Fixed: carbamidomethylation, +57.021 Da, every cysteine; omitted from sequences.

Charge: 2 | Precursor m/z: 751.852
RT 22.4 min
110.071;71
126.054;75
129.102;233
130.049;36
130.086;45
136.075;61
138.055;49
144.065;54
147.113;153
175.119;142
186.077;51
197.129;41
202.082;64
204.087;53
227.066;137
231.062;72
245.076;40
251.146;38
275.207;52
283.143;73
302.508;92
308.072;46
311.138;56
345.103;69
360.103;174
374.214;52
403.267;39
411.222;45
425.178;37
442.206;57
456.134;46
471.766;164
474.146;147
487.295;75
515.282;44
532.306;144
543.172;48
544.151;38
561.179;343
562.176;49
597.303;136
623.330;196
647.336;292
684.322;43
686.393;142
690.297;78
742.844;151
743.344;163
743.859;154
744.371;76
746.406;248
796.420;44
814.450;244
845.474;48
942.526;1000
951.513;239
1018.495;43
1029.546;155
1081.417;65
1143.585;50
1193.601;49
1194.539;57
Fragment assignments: 147.113 [y1 +K] | 275.207 [y2 +K] | 403.267 [y3 +Q] | 532.306 [y4 +E] | 647.336 [y5 +D] | 746.406 [y6 +V] | 845.474 [y7 +V] | 942.526 [y8 +P] | 471.766 [y8++] | 1029.546 [y9 +S] | 515.282 [y9++] | 1143.585 [y10 +N] | 130.049 [b1 +[+42.0106]-S] | 245.076 [b2 +D] | 360.103 [b3 +D] | 474.146 [b4 +N] | 561.179 [b5 +S] | 129.102 [y1-H2O] | 130.086 [y1-NH3] | 227.066 [b2-H2O] | 456.134 [b4-H2O] | 543.172 [b5-H2O] | 544.151 [b5-NH3] | 742.844 [precursor-H2O++] | 743.344 [precursor-NH3++] | 197.129 [internal PV] | 202.082 [internal NS] | 231.062 [internal DD] | 345.103 [internal DDN] | 411.222 [internal PVVD]
Possible identities: {"[+42.0106]-SDDNSPVVDEQKK": "almost certain, 99%"}
Mods: acetylation on the N-terminus; Formula: C61H99N17O27; Calculated monoisotopic mass: 1501.6896 Da; Explained intensity: 61%; Bonds covered: 12 of 12; From protein: High mobility group protein I (A0A7M7PZQ4); Position in protein: 2-14; Protein's organism: Nasonia vitripennis; Measured neutral mass: 1501.689 Da
Another precursor seems to contribute: FYNQHQQALQAR (2+, m/z 752.38): 175.119 [y1] | 311.138 [b2] | 374.214 [y3] | 425.178 [b3] | 487.295 [y4] | 686.393 [y6] | 690.297 [b5] | 814.450 [y7] | 951.513 [y8]

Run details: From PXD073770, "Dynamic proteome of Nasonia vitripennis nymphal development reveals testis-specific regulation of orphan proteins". The sample was sourced from Nasonia vitripennis. The sample was digested using trypsin. What were the spectra measured on? Q Exactive HF.